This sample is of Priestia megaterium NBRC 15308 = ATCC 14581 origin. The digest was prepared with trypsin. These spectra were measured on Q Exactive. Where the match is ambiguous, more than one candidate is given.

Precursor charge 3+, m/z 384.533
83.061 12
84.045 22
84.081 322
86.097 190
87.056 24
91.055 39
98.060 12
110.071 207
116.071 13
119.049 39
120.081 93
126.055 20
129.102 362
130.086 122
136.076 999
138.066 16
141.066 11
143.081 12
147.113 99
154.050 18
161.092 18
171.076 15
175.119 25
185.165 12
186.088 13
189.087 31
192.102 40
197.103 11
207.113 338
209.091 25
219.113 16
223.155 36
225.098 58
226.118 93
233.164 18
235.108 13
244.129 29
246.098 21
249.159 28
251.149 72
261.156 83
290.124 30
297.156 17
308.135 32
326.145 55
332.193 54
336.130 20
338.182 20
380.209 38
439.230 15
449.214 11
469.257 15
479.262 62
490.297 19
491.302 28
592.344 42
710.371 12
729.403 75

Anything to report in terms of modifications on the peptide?
Modifications to report: none.

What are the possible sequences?
AYTSHLFANK
Confidence: very strong, 99%
Alternative assignments: none

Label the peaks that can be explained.
84.081 -> immonium K-NH3 | 86.097 -> immonium L/I | 87.056 -> immonium N | 110.071 -> immonium H | 120.081 -> immonium F | 129.102 -> y1-H2O | 130.086 -> y1-NH3 | 136.076 -> immonium Y | 147.113 -> y1 | 161.092 -> TS-CO internal | 171.076 -> TS-H2O internal | 186.088 -> AN internal | 189.087 -> TS internal | 197.103 -> SH-CO internal | 207.113 -> a2 | 219.113 -> FA internal | 223.155 -> HL-CO internal | 225.098 -> SH internal | 235.108 -> b2 | 244.129 -> y2-NH3 | 251.149 -> HL internal | 261.156 -> y2 | 308.135 -> TSH-H2O internal | 326.145 -> TSH internal | 332.193 -> y3 | 338.182 -> SHL internal | 439.230 -> TSHL internal | 469.257 -> HLFA internal | 479.262 -> y4 | 592.344 -> y5 | 729.403 -> y6

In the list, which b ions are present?
b2.